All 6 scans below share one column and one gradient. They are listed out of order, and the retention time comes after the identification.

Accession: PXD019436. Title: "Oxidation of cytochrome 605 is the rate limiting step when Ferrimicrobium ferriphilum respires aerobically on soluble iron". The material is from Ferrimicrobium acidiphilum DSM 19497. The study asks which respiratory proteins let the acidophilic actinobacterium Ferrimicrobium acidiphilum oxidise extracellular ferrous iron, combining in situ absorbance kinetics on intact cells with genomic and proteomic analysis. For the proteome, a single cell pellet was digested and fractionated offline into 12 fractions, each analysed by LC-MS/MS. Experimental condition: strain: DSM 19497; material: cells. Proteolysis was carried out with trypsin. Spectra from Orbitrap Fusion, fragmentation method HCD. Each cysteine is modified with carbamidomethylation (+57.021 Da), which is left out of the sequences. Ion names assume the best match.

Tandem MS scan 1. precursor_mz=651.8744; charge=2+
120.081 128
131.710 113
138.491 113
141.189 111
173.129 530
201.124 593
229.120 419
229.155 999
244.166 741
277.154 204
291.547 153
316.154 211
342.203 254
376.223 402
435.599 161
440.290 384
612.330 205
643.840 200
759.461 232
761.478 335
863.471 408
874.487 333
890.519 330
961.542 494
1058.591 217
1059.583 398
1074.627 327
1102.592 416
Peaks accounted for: 201.124 is a2, 229.120 is b2, 244.166 is y2, 342.203 is b3, 440.290 is y4, 761.478 is y7, 863.471 is b8, 890.519 is y8, 961.542 is y9, 1059.583 is b10, 1074.627 is y10
Top candidate: DLLAQ[Deamidated]AHLPVPK (prob. 0.99)
tR = 64.0 min

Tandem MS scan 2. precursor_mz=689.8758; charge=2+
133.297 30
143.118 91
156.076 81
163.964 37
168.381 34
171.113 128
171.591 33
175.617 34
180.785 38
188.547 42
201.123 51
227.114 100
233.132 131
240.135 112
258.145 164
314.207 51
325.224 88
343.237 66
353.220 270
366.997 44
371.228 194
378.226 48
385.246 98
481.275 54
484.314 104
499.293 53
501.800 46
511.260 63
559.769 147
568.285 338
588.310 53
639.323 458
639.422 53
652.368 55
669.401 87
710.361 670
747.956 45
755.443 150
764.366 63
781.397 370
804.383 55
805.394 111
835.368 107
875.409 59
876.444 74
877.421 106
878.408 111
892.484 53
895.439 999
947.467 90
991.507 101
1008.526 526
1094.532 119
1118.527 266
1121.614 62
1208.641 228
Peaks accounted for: 143.118 is a2, 156.076 is y1, 171.113 is b2, 201.123 is int. SL, 227.114 is y2, 240.135 is b3-H2O, 258.145 is b3, 314.207 is int. SLL, 343.237 is a4, 353.220 is b4-H2O, 371.228 is b4, 484.314 is b5, 511.260 is y5, 568.285 is y6, 639.323 is y7, 652.368 is b7-NH3, 669.401 is b7, 710.361 is y8, 764.366 is y9-NH3, 781.397 is y9, 878.408 is y10-NH3, 895.439 is y10, 991.507 is y11-NH3, 1008.526 is y11, 1121.614 is y12, 1208.641 is y13
Top candidate: AVSLLNAAAGNGIAH (prob. 0.99)
tR = 46.5 min

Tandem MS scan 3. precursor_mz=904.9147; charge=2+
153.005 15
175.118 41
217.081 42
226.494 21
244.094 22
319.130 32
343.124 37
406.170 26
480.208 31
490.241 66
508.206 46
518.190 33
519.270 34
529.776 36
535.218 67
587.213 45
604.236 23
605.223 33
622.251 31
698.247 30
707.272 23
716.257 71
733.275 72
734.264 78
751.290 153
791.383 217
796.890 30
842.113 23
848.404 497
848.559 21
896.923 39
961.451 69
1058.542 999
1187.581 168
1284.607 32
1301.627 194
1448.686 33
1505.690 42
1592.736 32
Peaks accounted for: 175.118 is y1, 217.081 is b2, 244.094 is int. NE, 343.124 is b4-H2O, 406.170 is int. SGFN, 480.208 is a5, 490.241 is y3, 508.206 is b5, 529.776 is y9^2+, 604.236 is b6-H2O, 605.223 is b6-NH3, 622.251 is b6, 733.275 is b7-H2O, 734.264 is b7-NH3, 751.290 is b7, 791.383 is y6, 796.890 is y14^2+, 848.404 is y7, 1058.542 is y9, 1187.581 is y10, 1284.607 is y11-NH3, 1301.627 is y11, 1448.686 is y12, 1505.690 is b14, 1592.736 is y14
Top candidate: SQ[Deamidated]SGFNEPIGPGFWER (prob. 0.98)
tR = 37.4 min

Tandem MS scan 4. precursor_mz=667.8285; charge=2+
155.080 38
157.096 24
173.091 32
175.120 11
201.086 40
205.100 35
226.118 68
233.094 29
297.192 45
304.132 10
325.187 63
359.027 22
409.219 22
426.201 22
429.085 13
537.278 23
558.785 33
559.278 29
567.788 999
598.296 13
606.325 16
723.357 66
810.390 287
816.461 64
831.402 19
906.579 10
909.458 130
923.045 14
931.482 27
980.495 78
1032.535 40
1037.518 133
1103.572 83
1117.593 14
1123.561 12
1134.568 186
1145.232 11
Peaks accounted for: 155.080 is int. PG, 173.091 is a2, 175.120 is y1, 201.086 is b2, 226.118 is int. PGA, 325.187 is int. PGAV, 409.219 is y3, 426.201 is b5, 537.278 is y4, 558.785 is y10-H2O^2+, 559.278 is y10-NH3^2+, 567.788 is y10^2+, 598.296 is int. PGAVSW, 723.357 is y5, 810.390 is y6, 909.458 is y7, 980.495 is y8, 1037.518 is y9, 1134.568 is y10
Top candidate: AEPGAVSWQFSR (prob. 0.99)
tR = 30.6 min

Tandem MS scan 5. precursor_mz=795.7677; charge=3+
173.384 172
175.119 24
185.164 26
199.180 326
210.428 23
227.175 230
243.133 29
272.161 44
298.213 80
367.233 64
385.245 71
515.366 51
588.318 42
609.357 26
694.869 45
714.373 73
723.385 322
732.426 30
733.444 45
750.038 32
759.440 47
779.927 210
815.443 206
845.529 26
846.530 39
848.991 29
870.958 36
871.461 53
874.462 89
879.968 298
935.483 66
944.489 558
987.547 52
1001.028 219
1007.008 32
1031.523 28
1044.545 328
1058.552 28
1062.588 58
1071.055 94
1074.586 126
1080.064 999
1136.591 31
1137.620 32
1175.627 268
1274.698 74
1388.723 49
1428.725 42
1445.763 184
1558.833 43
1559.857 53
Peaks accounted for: 175.119 is y1, 199.180 is a2, 227.175 is b2, 243.133 is int. LE, 272.161 is int. IAS, 298.213 is b3, 367.233 is b4-H2O, 385.245 is b4, 515.366 is y4, 588.318 is y10^2+, 609.357 is b6-H2O, 694.869 is y12^2+, 714.373 is y13-H2O^2+, 723.385 is y13^2+, 759.440 is y6, 779.927 is y14^2+, 815.443 is y15^2+, 870.958 is y16-H2O^2+, 871.461 is y16-NH3^2+, 874.462 is y7, 879.968 is y16^2+, 935.483 is y17-H2O^2+, 944.489 is y17^2+, 987.547 is y8, 1001.028 is y18^2+, 1044.545 is y19^2+, 1071.055 is y20-H2O^2+, 1074.586 is y9, 1080.064 is y20^2+, 1175.627 is y10, 1274.698 is y11, 1428.725 is y13-NH3, 1445.763 is y13, 1558.833 is y14
Top candidate: LIASLEEALGNVTSLDQ[Deamidated]DKVLR (prob. 0.95)
tR = 47.2 min

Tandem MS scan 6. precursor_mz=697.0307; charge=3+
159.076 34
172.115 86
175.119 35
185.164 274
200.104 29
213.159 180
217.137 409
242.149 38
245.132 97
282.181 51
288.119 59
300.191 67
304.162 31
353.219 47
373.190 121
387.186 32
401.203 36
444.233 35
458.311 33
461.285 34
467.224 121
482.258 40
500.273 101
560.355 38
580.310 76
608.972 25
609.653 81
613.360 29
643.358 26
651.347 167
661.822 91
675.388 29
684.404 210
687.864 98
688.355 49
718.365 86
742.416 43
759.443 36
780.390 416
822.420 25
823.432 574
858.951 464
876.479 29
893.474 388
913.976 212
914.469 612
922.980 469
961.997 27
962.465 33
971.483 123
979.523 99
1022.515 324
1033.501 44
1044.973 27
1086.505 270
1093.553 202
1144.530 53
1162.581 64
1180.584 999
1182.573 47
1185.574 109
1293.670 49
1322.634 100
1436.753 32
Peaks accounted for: 175.119 is y1, 185.164 is int. VL-CO, 200.104 is int. QA, 213.159 is int. VL, 217.137 is a2, 242.149 is int. IQ, 245.132 is b2, 282.181 is int. API, 373.190 is b3, 444.233 is b4, 458.311 is y4, 461.285 is int. PIIH, 560.355 is int. PIIHV, 661.822 is y12^2+, 675.388 is int. PIIHVN[Deamidated], 684.404 is y6, 718.365 is y13^2+, 823.432 is y15^2+, 858.951 is y16^2+, 913.976 is y17-H2O^2+, 914.469 is y8, 922.980 is y17^2+, 971.483 is y9, 979.523 is y18^2+, 1086.505 is y10, 1185.574 is y11, 1322.634 is y12
Top candidate: MIQAPIIHVN[Deamidated]GDDPEAVLR (prob. 0.99)
tR = 35.4 min